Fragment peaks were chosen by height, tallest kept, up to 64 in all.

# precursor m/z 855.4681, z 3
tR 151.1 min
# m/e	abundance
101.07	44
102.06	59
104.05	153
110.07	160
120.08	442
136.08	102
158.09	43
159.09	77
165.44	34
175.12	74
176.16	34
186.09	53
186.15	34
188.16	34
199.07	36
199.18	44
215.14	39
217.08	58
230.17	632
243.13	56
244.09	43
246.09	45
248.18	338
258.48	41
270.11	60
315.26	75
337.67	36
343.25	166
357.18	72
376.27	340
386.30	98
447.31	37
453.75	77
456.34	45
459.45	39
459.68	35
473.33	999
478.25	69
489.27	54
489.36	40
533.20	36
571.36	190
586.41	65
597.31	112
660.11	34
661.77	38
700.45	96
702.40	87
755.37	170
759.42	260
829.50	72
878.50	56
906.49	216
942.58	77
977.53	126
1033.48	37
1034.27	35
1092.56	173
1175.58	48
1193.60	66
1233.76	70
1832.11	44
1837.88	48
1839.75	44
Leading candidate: [TMT6plex]-ILDMGFADTMNAIIENLPK[TMT6plex]
P(correct): 0.99
Alternatives: none
Modified residues: a TMT 6/10/11-plex tag on the N-terminus and a TMT 6/10/11-plex tag on K19
Chemical formula: C109[13C]8H192N24[15N]2O33S2
Calculated monoisotopic mass: 2563.3796 Da
Explained intensity: 69%
Protein: Probable ATP-dependent RNA helicase DDX10 (Ddx10, Q80Y44)
Position in protein: 227-245
Order not shown by the fragments: M10-I13
Peak labels:
m/z 102.06: imm(E)
m/z 104.05: imm(M)
m/z 120.08: imm(F)
m/z 158.09: internal NA-28
m/z 186.09: internal NA
m/z 199.07: internal DT-18
m/z 215.14: internal IE-28
m/z 217.08: internal DT
m/z 230.17: whole tag
m/z 243.13: internal IE
m/z 244.09: internal EN
m/z 246.09: internal MN
m/z 315.26: a1
m/z 343.25: b1
m/z 357.18: internal IEN
m/z 376.27: y1
m/z 456.34: b2
m/z 473.33: y2
m/z 571.36: b3
m/z 586.41: y3
m/z 700.45: y4
m/z 702.40: b4
m/z 759.42: b5
m/z 829.50: y5
m/z 878.50: a6
m/z 906.49: b6
m/z 942.58: y6
m/z 977.53: b7
m/z 1092.56: b8
m/z 1175.58: b9-18
m/z 1193.60: b9

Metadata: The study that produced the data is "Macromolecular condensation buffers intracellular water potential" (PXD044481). Sample: Mus musculus. Proteins were proteolysed with trypsin. The peptide ions were fragmented by HCD; the mass spectrometer was Q Exactive.